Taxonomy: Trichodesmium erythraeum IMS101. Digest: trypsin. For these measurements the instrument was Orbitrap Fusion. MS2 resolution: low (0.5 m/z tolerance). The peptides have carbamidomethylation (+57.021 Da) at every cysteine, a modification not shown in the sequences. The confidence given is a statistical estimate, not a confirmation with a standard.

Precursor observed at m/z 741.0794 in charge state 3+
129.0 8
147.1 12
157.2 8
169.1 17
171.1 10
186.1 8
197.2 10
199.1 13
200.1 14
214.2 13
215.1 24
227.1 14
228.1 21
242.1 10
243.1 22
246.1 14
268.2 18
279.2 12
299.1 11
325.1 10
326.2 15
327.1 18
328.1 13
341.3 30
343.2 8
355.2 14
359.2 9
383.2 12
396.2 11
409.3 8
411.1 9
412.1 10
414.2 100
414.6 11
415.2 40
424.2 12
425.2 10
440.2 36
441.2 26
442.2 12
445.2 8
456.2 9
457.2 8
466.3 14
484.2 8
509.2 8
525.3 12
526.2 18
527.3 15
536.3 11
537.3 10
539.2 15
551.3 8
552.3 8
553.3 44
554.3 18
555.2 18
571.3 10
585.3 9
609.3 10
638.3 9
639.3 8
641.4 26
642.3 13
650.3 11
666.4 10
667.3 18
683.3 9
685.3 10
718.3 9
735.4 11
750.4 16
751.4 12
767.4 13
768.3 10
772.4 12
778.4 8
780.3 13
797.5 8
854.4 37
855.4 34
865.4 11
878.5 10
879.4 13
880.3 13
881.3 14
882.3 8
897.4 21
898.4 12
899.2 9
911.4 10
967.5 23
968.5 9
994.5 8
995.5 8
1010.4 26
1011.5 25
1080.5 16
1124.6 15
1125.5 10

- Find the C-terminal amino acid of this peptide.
  K (lysine).

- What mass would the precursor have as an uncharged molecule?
  2220.216 Da, from (m/z − 1.00728) × 3.

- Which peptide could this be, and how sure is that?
  IESQPLDNLMLLNVNIPAVK (confident)

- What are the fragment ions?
  147.1,y1
215.1,a2
228.1,y2-H2O
243.1,b2
246.1,y2
396.2,y4-H2O
414.2,y4
440.2,b4-H2O
509.2,y5-H2O
527.3,y5
555.2,b5
571.3,b10++
641.4,y6
642.3,y6 M+1
650.3,b6-H2O
854.4,y8
879.4,b8-H2O
880.3,b8-NH3
897.4,b8
898.4,b8 M+1
967.5,y9
968.5,y9 M+1
1010.4,b9

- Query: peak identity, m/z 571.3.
  m/z 571.3: b10++, the first 10 residues (IESQPLDNLM), charge 2+.